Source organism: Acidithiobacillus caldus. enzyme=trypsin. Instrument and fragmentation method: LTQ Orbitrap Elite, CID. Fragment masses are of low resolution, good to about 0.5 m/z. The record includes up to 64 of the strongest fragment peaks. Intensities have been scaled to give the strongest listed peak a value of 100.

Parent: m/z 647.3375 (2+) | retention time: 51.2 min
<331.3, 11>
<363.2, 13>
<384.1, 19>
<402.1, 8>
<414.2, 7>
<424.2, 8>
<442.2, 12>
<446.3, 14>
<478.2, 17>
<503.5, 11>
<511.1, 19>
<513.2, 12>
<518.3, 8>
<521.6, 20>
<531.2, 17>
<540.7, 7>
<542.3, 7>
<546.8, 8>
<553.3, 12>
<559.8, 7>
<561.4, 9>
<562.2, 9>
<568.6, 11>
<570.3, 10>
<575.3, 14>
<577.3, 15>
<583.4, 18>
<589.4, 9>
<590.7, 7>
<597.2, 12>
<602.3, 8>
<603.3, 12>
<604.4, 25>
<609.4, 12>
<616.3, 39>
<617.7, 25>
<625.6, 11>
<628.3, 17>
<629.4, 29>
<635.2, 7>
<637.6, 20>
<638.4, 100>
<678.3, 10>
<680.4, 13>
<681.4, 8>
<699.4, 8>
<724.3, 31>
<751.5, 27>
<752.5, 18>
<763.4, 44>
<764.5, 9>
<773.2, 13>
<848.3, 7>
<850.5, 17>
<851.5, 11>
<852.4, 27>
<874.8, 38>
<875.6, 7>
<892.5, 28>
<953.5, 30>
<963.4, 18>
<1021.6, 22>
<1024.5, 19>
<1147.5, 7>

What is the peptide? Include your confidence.
LGVATQFVDGMR, 0.99

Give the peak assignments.
363.2,y3 +GMR
478.2,y4 +D
577.3,y5 +V
724.3,y6 +F
852.4,y7 +Q
953.5,y8 +T
1024.5,y9 +A
590.7,y11²⁺ +GV
442.2,b5
570.3,b6 +Q
424.2,b5-H2O
553.3,b6-NH3
699.4,b7-H2O
414.2,a5
542.3,a6
638.4,p-H2O²⁺

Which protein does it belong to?
Acetylglutamate kinase (argB, A0A1E7YID4), residues 78 to 89.

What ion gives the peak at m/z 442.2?
m/z 442.2 corresponds to b5, i.e. the first 5 residues (LGVAT), charge 1+.